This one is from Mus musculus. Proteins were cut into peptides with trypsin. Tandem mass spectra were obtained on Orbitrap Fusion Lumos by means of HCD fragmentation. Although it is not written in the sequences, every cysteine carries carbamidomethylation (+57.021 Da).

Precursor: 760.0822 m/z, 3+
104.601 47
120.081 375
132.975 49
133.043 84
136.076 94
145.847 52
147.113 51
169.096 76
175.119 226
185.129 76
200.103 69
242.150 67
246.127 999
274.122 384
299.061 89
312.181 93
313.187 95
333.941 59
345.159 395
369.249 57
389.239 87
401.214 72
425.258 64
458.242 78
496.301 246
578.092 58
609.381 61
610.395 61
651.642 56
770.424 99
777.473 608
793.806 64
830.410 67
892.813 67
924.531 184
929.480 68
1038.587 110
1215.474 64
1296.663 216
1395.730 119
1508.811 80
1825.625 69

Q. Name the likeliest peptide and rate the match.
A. CIALAQLLVEQ[Deamidated]NFPAIAIHR
P(correct): 85%
Runners-up: CIALAQLLVEQN[Deamidated]FPAIAIHR (prob. 10%)
The doubt is over which residue is modified.

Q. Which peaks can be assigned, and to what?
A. 175.119 = y1, 312.181 = y2, 425.258 = y3, 496.301 = y4, 609.381 = y5, 777.473 = y7, 389.239 = y7^2, 924.531 = y8, 1038.587 = y9, 1296.663 = y11, 1395.730 = y12, 1508.811 = y13, 274.122 = b2, 345.159 = b3, 458.242 = b4, 770.424 = b7, 133.043 = a1, 246.127 = a2, 169.096 = int. PA, 185.129 = int. IA, 200.103 = int. AQ, 242.150 = int. QL, 313.187 = int. LAQ, 369.249 = int. IALA, 120.081 = imm F

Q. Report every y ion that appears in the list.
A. y1, y2, y3, y4, y5, y7, y8, y9, y11, y12 and y13.

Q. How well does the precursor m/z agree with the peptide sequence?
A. The calculated m/z is 760.0841, so the error is -2.5 ppm.

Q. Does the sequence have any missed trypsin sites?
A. Zero missed sites.